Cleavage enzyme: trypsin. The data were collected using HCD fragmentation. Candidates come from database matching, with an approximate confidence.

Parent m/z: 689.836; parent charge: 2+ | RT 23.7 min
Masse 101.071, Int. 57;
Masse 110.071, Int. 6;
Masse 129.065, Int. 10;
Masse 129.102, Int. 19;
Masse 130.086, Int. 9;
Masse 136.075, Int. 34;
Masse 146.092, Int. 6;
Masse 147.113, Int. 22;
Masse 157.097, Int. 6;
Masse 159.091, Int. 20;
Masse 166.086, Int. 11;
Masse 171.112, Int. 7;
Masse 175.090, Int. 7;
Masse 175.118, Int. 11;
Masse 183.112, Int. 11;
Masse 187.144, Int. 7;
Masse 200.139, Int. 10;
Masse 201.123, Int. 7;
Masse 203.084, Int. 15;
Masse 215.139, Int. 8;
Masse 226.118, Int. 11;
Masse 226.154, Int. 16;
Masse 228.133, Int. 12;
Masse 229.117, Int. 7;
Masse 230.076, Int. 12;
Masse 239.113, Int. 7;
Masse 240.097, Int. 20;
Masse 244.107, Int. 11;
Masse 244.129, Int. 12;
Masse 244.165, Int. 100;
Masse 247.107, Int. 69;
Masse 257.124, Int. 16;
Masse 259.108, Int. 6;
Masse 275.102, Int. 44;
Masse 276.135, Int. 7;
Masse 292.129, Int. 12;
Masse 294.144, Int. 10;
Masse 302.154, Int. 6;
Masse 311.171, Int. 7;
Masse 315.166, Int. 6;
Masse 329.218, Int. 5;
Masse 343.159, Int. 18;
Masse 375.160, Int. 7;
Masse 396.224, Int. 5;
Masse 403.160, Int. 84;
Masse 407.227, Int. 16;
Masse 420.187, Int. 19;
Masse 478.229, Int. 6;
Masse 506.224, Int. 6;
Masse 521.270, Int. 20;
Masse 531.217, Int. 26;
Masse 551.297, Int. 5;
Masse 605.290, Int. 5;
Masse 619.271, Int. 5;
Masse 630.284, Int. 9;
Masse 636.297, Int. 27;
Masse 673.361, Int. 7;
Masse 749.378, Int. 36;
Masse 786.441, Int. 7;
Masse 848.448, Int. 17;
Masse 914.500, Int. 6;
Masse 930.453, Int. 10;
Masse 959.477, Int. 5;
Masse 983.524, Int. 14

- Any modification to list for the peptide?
  Yes, modified as follows: cyclisation to pyroglutamate on the N-terminus.

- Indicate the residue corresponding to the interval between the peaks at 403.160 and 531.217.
  The two peaks differ by 128.057; this matches glutamine (Q), residue mass 128.059.

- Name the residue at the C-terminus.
  Lysine (K)

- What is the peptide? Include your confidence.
  (pyro)-QYQQVIDNYPK [0.99]

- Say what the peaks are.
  {"y1": 147.113, "y2": 244.165, "y3": 407.227, "y4": 521.270, "y5": 636.297, "y6": 749.378, "y7": 848.448, "b2": 275.102, "b3": 403.160, "b4": 531.217, "b5": 630.284, "y1-H2O": 129.102, "y1-NH3": 130.086, "y2-H2O": 226.154, "y5-NH3": 619.271, "y8-NH3": 959.477, "a2": 247.107, "int QV-CO": 200.139, "int ID-CO": 201.123, "int QV": 228.133, "int ID": 229.117, "int DN": 230.076, "int QQ": 257.124, "int YQ": 292.129, "int IDN": 343.159, "int YQQ": 420.187, "int IDNY": 506.224, "imm Q": 101.071, "imm Y": 136.075}

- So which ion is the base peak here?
  m/z 244.165 is due to y2, that is, the last 2 residues (PK), charge 1+.

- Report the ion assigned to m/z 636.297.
  m/z 636.297 represents y5, namely the last 5 residues (DNYPK), charge 1+.

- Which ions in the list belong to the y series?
  y1, y2, y3, y4, y5, y6 and y7.